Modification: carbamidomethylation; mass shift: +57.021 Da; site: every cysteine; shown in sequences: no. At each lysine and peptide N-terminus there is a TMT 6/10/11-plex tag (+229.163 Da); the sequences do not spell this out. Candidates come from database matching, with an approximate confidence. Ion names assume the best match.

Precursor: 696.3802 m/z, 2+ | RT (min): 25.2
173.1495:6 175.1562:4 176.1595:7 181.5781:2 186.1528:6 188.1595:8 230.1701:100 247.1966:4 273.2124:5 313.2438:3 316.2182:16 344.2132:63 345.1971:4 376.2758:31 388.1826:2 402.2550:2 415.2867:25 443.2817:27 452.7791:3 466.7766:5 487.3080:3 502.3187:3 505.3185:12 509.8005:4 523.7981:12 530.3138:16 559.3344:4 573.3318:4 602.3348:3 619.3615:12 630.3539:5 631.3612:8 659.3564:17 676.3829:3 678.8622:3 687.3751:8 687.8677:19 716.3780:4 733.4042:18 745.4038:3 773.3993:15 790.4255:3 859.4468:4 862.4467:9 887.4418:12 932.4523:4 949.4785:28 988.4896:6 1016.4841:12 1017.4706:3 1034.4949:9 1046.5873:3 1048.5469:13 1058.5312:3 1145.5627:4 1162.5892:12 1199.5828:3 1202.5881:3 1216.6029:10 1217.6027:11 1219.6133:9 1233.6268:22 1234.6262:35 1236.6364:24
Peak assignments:
  376.2758 y(1) +K
  505.3185 y(2) +E
  619.3615 y(3) +N
  733.4042 y(4) +N
  862.4467 y(5) +E
  949.4785 y(6) +S
  1048.5469 y(7) +V
  344.2132 b(1) +N
  443.2817 b(2) +V
  530.3138 b(3) +S
  659.3564 b(4) +E
  773.3993 b(5) +N
  887.4418 b(6) +N
  1016.4841 b(7) +E
  487.3080 y(2)-H2O
  602.3348 y(3)-NH3
  716.3780 y(4)-NH3
  932.4523 y(6)-NH3
  316.2182 a(1)
  415.2867 a(2)
  502.3187 a(3)
  631.3612 a(4)
  745.4038 a(5)
  859.4468 a(6)
  988.4896 a(7)
  687.3751 parent-H2O^2
  687.8677 parent-NH3^2
  230.1701 cleaved tag
Matches:
1) NVSENNEK (prob. 99%)
Elemental formula: C52[13C]8H100N14[15N]2O21 | Calculated mass: 1390.7458 Da | Mass error: +0.0 ppm | Share of listed intensity explained: 66% | Bond coverage: 7 of 7 | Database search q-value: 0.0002 | Source protein: Golgi protein 2 (PF3D7_1123500, Q8IIC8) | Residues: 498-505

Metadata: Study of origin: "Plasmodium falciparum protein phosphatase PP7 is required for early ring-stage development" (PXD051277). Taxon: Plasmodium falciparum 3D7. Recorded for this sample: strain: 3D7 DiCre PP7-HA:loxP; material: schizonts (saponin-lysed parasite pellet); medium: RPMI 1640 with Albumax II in human erythrocytes; extract: SMOAC phosphopeptide enrichment, basic reversed-phase fractionation; tmt channels: vehicle (DMSO) vs rapamycin-induced PP7 disruption, 5 each; fraction: fraction 4. The digestion used trypsin. The spectra come from Orbitrap Eclipse, and fragmentation was by HCD.